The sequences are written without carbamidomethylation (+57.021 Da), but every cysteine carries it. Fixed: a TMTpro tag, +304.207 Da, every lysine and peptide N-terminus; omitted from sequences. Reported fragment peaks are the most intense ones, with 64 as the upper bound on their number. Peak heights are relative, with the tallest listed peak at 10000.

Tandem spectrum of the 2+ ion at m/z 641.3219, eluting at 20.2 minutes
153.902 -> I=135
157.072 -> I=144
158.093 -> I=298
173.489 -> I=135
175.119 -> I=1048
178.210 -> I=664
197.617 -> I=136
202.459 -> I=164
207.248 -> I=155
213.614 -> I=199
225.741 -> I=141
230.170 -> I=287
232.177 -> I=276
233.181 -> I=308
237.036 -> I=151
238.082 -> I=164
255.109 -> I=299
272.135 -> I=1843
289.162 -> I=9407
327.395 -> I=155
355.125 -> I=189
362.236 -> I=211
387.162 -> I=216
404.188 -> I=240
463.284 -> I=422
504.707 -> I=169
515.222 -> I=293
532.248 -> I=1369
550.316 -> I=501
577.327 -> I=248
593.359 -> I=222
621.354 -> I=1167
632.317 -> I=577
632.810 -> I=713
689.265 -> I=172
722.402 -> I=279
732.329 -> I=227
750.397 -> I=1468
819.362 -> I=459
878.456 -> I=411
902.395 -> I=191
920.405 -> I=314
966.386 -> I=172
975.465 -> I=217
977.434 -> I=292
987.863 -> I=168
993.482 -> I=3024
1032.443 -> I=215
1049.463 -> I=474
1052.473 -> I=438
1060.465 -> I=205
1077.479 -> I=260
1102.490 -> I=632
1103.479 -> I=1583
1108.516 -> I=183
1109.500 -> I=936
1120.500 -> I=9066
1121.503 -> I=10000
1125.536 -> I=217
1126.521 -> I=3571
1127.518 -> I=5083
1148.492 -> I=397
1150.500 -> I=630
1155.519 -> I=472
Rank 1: GTSAEQDNR (prob. 99%)
Modified residues: only the fixed ones
Precursor error: +0.9 ppm
Bond coverage: 8 of 8
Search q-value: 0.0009
Species: Mus musculus
Measured neutral mass: 1280.629 Da
Stretches of unproven order: none
Matched peaks:
y1-NH3 158.093
y1 175.119
y2-NH3 272.135
y2 289.162
b1 362.236
y3-NH3 387.162
y3 404.188
b2 463.284
y4-NH3 515.222
y4 532.248
b3 550.316
a4 593.359
b4 621.354
p-H2O^2 632.317
p-NH3^2 632.810
a5 722.402
y6 732.329
b5 750.397
y7 819.362
b6 878.456
y8-H2O 902.395
y8 920.405
b7-H2O 975.465
b7 993.482

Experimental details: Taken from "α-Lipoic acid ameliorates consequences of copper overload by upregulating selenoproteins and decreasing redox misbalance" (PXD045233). The sample was prepared from Mus musculus. Protein cleavage by trypsin. Fragmentation technique: HCD.